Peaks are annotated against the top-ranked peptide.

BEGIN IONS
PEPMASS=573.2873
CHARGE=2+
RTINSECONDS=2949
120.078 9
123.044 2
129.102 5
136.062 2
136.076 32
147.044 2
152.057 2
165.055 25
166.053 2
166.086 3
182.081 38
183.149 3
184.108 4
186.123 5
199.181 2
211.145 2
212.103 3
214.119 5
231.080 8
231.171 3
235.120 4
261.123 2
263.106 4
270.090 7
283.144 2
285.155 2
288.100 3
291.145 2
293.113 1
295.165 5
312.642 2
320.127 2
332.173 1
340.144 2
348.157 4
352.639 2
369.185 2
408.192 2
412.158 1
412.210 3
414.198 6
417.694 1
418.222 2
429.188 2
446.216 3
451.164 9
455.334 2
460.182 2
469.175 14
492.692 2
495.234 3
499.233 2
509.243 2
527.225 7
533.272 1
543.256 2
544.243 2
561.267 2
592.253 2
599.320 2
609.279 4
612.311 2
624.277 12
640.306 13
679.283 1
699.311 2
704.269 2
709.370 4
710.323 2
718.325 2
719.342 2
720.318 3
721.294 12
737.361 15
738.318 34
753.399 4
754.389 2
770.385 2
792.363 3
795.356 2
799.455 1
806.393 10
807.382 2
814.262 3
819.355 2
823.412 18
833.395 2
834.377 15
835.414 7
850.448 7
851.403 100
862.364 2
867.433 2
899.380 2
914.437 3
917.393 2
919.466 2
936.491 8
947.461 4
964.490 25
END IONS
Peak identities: 182.081 (y1) | 295.165 (y2) | 212.103 (b2) | 446.216 (b4) | 609.279 (b5) | 738.318 (b6) | 851.403 (b7) | 964.490 (b8) | 291.145 (b3-H2O) | 429.188 (b4-NH3) | 592.253 (b5-NH3) | 721.294 (b6-NH3) | 833.395 (b7-H2O) | 834.377 (b7-NH3) | 417.694 (b7-NH3^2) | 947.461 (b8-NH3) | 184.108 (a2) | 418.222 (a4) | 710.323 (a6) | 823.412 (a7) | 936.491 (a8) | 235.120 (PH internal) | 293.113 (YE internal) | 332.173 (PPH internal) | 495.234 (PPHY internal) | 527.225 (PHYE internal) | 543.256 (HYEL internal) | 624.277 (PPHYE internal) | 640.306 (PHYEL internal) | 737.361 (PPHYEL internal) | 753.399 (PHYELI internal) | 136.076 (Imm-Y)
Interpretation: NPPHYELIY (0.99)
PTMs: none
Bonds covered: 6 of 8
Protein: Transmembrane protein 209 (TMEM209, Q96SK2)
Protein positions: 502-510
Taxon: Homo sapiens
Measured neutral mass: 1144.560 Da
Order not shown by the fragments: N1-P2, P3-H4

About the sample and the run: In terms of species, the sample is from Homo sapiens. Recorded for this sample: strain: C1R.B*35:01; material: B-lymphoblastoid cells; genotype: transfected with HLA-B*35:01; treatment: uninfected; extract: HLA class I peptides immunopurified with W6/32 antibody; fraction: pool 2. The peptides were not produced by a protease digestion step. Measurements were performed with Q Exactive as the instrument.